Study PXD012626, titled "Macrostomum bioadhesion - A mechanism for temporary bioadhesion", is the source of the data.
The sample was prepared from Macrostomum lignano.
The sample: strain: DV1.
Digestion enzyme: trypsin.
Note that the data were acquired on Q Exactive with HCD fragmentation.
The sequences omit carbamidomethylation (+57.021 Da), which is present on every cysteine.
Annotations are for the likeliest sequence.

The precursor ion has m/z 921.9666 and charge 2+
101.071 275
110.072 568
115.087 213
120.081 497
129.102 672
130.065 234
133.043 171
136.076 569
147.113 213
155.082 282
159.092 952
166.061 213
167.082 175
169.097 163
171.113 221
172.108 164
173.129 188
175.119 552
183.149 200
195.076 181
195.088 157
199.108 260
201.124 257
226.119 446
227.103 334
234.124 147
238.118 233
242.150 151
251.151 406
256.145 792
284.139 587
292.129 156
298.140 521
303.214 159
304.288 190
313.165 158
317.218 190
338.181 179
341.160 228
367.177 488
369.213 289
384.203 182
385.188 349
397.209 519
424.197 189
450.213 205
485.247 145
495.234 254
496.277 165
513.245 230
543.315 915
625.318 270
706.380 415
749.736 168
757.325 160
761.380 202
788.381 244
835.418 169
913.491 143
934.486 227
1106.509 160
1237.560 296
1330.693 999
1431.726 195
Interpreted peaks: 147.113 = y1, 317.218 = y3, 543.315 = y5, 706.380 = y6, 835.418 = y7, 934.486 = y8, 1330.693 = y12, 1431.726 = y13, 226.119 = b3, 513.245 = b5, 129.102 = y1-H2O, 495.234 = b5-H2O, 101.071 = a2, 485.247 = a5, 298.140 = internal PEA, 341.160 = internal GPW, 367.177 = internal PWT-H2O, 385.188 = internal PWT, 397.209 = internal PEAV, 496.277 = internal PEAVV, 625.318 = internal PEAVVE, 136.076 = imm. Y, 159.092 = imm. W
Proposed peptide: AGPWTPEAVVEYPEAVK
Certainty: 99%
Elemental formula: C86H127N19O26; Calculated monoisotopic mass: 1841.9200 Da; Explained intensity: 47%; Backbone bonds with an ion: 9 of 16